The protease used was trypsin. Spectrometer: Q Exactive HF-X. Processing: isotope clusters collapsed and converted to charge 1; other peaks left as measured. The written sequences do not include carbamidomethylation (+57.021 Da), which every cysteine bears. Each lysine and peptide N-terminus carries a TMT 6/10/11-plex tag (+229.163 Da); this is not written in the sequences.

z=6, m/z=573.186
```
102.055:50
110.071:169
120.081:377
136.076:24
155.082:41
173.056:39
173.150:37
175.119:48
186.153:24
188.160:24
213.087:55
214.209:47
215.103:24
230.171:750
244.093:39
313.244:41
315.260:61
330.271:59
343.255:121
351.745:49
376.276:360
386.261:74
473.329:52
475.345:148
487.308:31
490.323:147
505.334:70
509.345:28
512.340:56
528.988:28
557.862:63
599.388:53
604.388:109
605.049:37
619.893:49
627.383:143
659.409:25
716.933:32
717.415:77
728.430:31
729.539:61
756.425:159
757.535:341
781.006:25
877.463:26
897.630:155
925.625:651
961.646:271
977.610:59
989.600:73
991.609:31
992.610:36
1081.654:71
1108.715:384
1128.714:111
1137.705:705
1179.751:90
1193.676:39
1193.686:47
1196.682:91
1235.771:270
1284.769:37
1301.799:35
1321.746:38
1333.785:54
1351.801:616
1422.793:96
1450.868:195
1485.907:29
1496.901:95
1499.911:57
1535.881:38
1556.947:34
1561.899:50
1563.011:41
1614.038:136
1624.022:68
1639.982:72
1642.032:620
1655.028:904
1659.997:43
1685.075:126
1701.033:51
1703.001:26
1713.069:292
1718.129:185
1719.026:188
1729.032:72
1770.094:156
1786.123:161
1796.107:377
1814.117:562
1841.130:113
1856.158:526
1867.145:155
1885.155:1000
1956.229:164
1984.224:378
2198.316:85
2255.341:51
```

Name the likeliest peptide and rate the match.
IGKPAPDFKATAVVDGAFKEVK [very high, 99%]

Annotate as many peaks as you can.
immonium E	102.055
immonium F	120.081
internal DG	173.056
internal PD	213.087
internal VD	215.103
cleaved tag	230.171
internal DGA	244.093
a1	315.260
b1	343.255
y1	376.276
y2	475.345
internal KE	487.308
internal FK	505.334
internal GKP	512.340
y3	604.388
y9-18(2+)	716.933
internal PDFK	717.415
a3	729.539
b3	757.535
a5	897.630
b5	925.625
y4	961.646
b13(2+)	992.610
y5	1108.715
b7	1137.705
y6	1179.751
b8	1284.769
y8-18	1333.785
y8	1351.801
y9	1450.868
a9	1614.038
b9-18	1624.022
b9	1642.032
a10	1685.075
b10	1713.069
a11	1786.123
b11-18	1796.107
b11	1814.117
b12-18	1867.145
b12	1885.155
a13	1956.229
b13	1984.224
b15	2198.316
b16	2255.341

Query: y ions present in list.
y1, y2, y3, y4, y5, y6, y8 and y9.